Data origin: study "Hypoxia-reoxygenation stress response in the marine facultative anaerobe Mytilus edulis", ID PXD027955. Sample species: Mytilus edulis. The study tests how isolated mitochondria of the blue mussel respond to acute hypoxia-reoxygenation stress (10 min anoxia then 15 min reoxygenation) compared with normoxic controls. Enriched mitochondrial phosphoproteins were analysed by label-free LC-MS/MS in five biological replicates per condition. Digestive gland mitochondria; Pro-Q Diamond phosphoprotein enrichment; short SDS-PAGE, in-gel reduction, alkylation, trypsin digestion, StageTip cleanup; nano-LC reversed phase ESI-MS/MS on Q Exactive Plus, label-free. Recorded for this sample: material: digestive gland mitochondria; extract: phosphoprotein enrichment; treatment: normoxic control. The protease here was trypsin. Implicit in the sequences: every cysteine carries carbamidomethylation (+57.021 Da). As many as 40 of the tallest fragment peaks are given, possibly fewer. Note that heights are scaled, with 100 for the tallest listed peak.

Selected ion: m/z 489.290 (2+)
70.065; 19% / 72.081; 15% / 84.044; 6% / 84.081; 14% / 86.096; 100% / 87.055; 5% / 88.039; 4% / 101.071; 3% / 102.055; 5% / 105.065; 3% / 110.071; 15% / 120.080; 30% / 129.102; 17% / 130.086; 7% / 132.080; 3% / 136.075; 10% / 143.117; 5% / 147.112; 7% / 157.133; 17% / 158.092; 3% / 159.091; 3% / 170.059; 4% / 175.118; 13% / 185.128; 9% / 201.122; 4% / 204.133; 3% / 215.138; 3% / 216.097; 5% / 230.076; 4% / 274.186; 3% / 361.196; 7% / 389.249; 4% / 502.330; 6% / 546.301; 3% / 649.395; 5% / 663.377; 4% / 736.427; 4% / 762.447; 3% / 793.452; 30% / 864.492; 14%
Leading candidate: LAGSFLTLR (confidence 99%)
Mods: none; Formula: C45H76N12O12; Intensity explained: 58%; Bond coverage: 7 of 8; Source protein: TIM17 (MEDL_19504, A0A8S3R8W3); Residues: 48-56; Protein's organism: Mytilus edulis; Observed mass: 976.565 Da; Order taken from the database: T7-L8
Explained peaks: imm(L/I) 86.096 | imm(F) 120.080 | a2+ 157.133 | y1-NH3+ 158.092 | y1+ 175.118 | b2+ 185.128 | internal LT 215.138 | internal AGS 216.097 | y3+ 389.249 | y4+ 502.330 | y5+ 649.395 | y6+ 736.427 | y7+ 793.452 | y8+ 864.492